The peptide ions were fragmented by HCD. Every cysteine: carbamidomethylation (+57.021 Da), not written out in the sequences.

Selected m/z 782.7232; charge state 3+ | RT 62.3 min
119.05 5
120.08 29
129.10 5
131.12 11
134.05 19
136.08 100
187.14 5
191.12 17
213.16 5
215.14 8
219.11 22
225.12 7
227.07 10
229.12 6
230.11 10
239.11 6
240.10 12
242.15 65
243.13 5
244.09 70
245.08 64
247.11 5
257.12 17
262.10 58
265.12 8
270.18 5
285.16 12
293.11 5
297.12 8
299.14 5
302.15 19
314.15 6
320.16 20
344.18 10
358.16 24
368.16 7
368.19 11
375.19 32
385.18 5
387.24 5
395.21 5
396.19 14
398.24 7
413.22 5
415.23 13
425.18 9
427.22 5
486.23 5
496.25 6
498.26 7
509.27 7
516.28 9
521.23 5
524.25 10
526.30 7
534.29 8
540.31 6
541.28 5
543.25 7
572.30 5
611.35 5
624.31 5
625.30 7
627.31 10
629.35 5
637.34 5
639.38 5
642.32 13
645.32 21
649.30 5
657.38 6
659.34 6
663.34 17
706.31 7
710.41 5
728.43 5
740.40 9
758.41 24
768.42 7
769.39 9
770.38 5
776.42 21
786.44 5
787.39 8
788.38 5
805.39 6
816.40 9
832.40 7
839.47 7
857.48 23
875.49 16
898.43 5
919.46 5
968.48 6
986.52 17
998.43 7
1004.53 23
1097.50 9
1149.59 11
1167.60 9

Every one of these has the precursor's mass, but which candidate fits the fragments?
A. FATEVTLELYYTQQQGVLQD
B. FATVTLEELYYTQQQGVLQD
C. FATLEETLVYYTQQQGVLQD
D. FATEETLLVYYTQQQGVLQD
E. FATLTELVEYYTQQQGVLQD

E. Tally of matched b and y ions: 9 for A, 9 for B, 9 for C, 9 for D and 13 for E.

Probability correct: 99%
Assignments: {"120.08": "imm F", "134.05": "y1", "136.08": "imm Y", "187.14": "internal TL-CO", "191.12": "a2", "213.16": "internal LV", "215.14": "internal TL", "219.11": "b2", "225.12": "internal EL-H2O", "229.12": "internal VE", "230.11": "internal TQ", "242.15": "internal LQ", "243.13": "internal EL", "244.09": "y2-H2O", "245.08": "y2-NH3", "247.11": "internal YT-H2O", "257.12": "internal QQ", "262.10": "y2", "265.12": "internal YT", "270.18": "internal GVL", "285.16": "internal QGV", "293.11": "internal EY", "302.15": "b3-H2O", "314.15": "internal QQG", "320.16": "b3", "344.18": "internal LTE", "358.16": "y3-NH3", "375.19": "y3", "385.18": "internal QQQ", "398.24": "internal QGVL", "413.22": "internal QQGV", "415.23": "b4-H2O", "486.23": "internal TQQQ", "516.28": "b5-H2O", "534.29": "b5", "645.32": "b6-H2O", "659.34": "y6", "663.34": "b6", "758.41": "b7-H2O", "769.39": "y7-H2O", "776.42": "b7", "787.39": "y7", "857.48": "b8-H2O", "875.49": "b8", "898.43": "y8-NH3", "986.52": "b9-H2O", "1004.53": "b9", "1149.59": "b10-H2O", "1167.60": "b10"}